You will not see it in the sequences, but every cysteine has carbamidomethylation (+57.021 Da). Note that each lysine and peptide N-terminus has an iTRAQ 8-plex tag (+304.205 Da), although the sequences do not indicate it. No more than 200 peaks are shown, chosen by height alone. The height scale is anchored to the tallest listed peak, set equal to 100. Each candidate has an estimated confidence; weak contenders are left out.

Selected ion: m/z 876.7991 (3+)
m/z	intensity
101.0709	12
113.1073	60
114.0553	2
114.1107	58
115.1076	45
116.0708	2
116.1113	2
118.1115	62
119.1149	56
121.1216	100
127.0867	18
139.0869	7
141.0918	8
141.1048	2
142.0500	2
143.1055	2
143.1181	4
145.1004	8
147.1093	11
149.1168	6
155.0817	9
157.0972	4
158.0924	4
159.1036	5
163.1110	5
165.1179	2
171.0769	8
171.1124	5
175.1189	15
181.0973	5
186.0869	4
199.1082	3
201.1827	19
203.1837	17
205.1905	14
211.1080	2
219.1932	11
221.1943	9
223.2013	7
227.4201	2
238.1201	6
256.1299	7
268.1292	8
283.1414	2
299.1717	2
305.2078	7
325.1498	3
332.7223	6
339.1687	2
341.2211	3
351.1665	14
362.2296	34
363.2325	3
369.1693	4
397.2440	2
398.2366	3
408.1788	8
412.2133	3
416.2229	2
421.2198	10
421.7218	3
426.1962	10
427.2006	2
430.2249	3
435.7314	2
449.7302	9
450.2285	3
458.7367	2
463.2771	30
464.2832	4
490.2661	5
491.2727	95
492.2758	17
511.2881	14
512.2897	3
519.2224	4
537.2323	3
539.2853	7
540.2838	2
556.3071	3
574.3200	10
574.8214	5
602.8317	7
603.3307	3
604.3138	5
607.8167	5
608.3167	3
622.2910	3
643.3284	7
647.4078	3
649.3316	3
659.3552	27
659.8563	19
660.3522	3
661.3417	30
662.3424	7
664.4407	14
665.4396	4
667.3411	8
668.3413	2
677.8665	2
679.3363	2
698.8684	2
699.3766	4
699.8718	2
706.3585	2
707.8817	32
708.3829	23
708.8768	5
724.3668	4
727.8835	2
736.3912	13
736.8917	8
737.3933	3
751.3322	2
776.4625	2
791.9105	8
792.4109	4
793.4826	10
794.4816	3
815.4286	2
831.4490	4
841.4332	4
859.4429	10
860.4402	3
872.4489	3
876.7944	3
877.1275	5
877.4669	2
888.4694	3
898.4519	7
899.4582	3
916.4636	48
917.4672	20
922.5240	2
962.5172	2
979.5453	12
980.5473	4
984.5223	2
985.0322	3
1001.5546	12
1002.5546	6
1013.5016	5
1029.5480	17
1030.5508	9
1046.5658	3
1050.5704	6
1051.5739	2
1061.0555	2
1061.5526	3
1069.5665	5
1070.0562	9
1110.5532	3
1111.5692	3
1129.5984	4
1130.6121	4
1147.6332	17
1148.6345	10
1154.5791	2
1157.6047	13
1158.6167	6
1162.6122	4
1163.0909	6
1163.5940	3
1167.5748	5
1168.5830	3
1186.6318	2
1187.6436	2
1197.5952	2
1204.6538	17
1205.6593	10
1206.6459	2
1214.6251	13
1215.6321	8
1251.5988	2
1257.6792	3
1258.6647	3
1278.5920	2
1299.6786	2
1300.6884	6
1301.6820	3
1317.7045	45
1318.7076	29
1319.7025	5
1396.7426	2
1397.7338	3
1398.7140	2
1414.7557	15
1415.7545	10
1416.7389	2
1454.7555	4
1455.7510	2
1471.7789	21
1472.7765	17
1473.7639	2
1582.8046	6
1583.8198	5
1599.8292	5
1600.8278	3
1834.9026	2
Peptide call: GEP(+15.99)GPTGIQGPP(+15.99)GPAGEEGKR
ID confidence: 75%
Measured neutral mass: 2627.375 Da
Annotated peaks:
immonium Q 101.07
tag reporter 113.11
tag reporter 114.11
tag reporter 115.11
tag reporter 116.11
tag reporter 118.11
tag reporter 119.11
tag reporter 121.12
internal GP-CO 127.09
internal GI-CO 143.12
internal GP 155.08
y1-NH3 158.09
internal P(+15.99)G 171.08
internal GI 171.11
y1 175.12
internal PT-H2O 181.10
internal QG 186.09
internal PT 199.11
internal PP(+15.99) 211.11
internal GPT-H2O 238.12
internal GPT 256.13
internal P(+15.99)GP 268.13
internal QGP 283.14
internal GIQ 299.17
internal GPP(+15.99)G 325.15
y3++ 332.72
b1 362.23
b1 M+1 363.23
y4++ 397.24
internal P(+15.99)GPTG 426.20
internal P(+15.99)GPTG M+1 427.20
a2 463.28
a2 M+1 464.28
b2 491.27
b2 M+1 492.28
y8++ 574.32
y8++ M+1 574.82
y9++ 602.83
y9++ M+1 603.33
b4-H2O 643.33
y3-NH3 647.41
y10++ 659.36
y10++ M+1 659.86
y10++ M+2 660.35
b4 661.34
b4 M+1 662.34
y3 664.44
y3 M+1 665.44
y11-H2O++ 698.87
y11++ 707.88
y11++ M+1 708.38
y12-NH3++ 727.88
y12++ 736.39
y12++ M+1 736.89
y12++ M+2 737.39
y4-NH3 776.46
y13-NH3++ 791.91
y13-NH3++ M+1 792.41
y4 793.48
y4 M+1 794.48
a6 831.45
b6-H2O 841.43
b6 859.44
b6 M+1 860.44
precursor+++ 876.79
precursor+++ M+1 877.13
precursor+++ M+2 877.47
a7 888.47
b7-H2O 898.45
b7-H2O M+1 899.46
b7 916.46
b7 M+1 917.47
y5 922.52
y6-NH3 962.52
y6 979.55
y6 M+1 980.55
y17++ 984.52
y17++ M+1 985.03
a8 1001.55
a8 M+1 1002.55
b8 1029.55
b8 M+1 1030.55
y7 1050.57
y7 M+1 1051.57
y19++ 1069.57
y8 1147.63
y8 M+1 1148.63
b9 1157.60
b9 M+1 1158.62
y9-H2O 1186.63
y9-H2O M+1 1187.64
b10-NH3 1197.60
y9 1204.65
y9 M+1 1205.66
b10 1214.63
b10 M+1 1215.63
y10-H2O 1299.68
y10-NH3 1300.69
y10-NH3 M+1 1301.68
y10 1317.70
y10 M+1 1318.71
y10 M+2 1319.70
y11-H2O 1396.74
y11-NH3 1397.73
y11 1414.76
y11 M+1 1415.75
y12-NH3 1454.76
y12-NH3 M+1 1455.75
y12 1471.78
y12 M+1 1472.78
y13-NH3 1582.80
y13-NH3 M+1 1583.82
y13 1599.83
y13 M+1 1600.83

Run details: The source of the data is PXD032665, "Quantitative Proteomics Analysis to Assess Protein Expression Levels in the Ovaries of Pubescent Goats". Organism of origin: Capra hircus. Recorded for this sample: strain: Anhui white goat; material: ovary; itraq mix: prepubertal and pubertal ovaries. Protein digestion was performed with trypsin. Analysis was carried out on Q Exactive HF.